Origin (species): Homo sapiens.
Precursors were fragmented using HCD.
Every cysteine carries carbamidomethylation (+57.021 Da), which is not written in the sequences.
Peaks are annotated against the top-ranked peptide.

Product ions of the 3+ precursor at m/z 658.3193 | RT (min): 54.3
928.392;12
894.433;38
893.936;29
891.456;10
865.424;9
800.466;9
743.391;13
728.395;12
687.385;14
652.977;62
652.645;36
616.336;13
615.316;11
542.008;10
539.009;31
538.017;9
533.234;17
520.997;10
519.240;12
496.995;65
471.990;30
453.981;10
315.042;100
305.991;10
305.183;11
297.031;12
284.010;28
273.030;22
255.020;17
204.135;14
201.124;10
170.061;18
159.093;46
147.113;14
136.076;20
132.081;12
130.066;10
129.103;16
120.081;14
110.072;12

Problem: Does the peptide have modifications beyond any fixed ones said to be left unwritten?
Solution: None.

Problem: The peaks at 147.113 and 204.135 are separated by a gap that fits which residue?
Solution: Subtraction gives 57.022, which matches the residue mass of glycine (G) (57.021).

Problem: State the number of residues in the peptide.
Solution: Peptide length = 16 residues.

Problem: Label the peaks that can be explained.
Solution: 147.113: y1 +K, 204.135: y2 +G, 305.183: y3 +T, 615.316: y5 +FY, 728.395: y6 +L, 891.456: y7 +Y, 743.391: y12^2, 865.424: y14^2 +ED, 893.936: y15^2 +G, 129.103: y1-H2O, 928.392: b8-NH3, 533.234: b9-NH3^2, 652.645: p-NH3^3, 110.072: immonium H, 120.081: immonium F, 136.076: immonium Y, 159.093: immonium W, 652.977: p-NH3^3 13C, 894.433: y15^2 13C

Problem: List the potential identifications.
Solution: WGEDGRPFHYLFYTGK, probability 99%